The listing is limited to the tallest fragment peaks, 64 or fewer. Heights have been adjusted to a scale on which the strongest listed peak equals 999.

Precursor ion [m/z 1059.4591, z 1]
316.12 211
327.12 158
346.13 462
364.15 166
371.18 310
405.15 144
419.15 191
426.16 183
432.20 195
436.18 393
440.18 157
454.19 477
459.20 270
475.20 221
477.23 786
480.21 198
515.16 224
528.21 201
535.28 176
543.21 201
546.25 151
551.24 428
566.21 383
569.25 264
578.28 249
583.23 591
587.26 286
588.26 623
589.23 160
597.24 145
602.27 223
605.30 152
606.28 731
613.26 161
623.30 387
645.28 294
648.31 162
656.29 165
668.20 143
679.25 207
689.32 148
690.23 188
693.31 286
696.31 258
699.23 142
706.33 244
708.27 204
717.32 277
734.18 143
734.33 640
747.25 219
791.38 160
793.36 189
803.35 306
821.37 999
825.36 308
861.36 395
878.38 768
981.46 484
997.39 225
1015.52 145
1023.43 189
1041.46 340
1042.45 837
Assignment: FSELEQSGY (confidence 99%)
Modified residues: none
Error: -3.6 ppm
Matched intensity: 53%
Source protein: T-cell surface glycoprotein CD3 epsilon chain (CD3E, P07766)
Residues whose order the peaks leave open: F1-S2
Interpreted peaks: b7+ = 821.37, precursor-NH3+ = 1042.45, b4+ = 477.23, b8+ = 878.38, b5+ = 606.28, b6+ = 734.33, b5-H2O+ = 588.26, y5+ = 583.23, y4+ = 454.19, b8-NH3+ = 861.36, y4-H2O+ = 436.18, y5-NH3+ = 566.21, precursor-H2O+ = 1041.46, y7+ = 825.36, b7-H2O+ = 803.35, b6-NH3+ = 717.32, b4-H2O+ = 459.20, y6+ = 696.31, a5+ = 578.28, a6+ = 706.33, a7+ = 793.36, b3+ = 364.15

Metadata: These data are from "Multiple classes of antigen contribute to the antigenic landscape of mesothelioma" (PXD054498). The sample was sourced from Homo sapiens. Experimental condition: material: pleural effusion cells; clinical group: epithelioid malignant pleural mesothelioma; extract: HLA class I peptides (W6/32 immunoprecipitation). Peptides analyzed as is, no protease digest. What were the spectra measured on? Bruker Daltonics timsTOF series.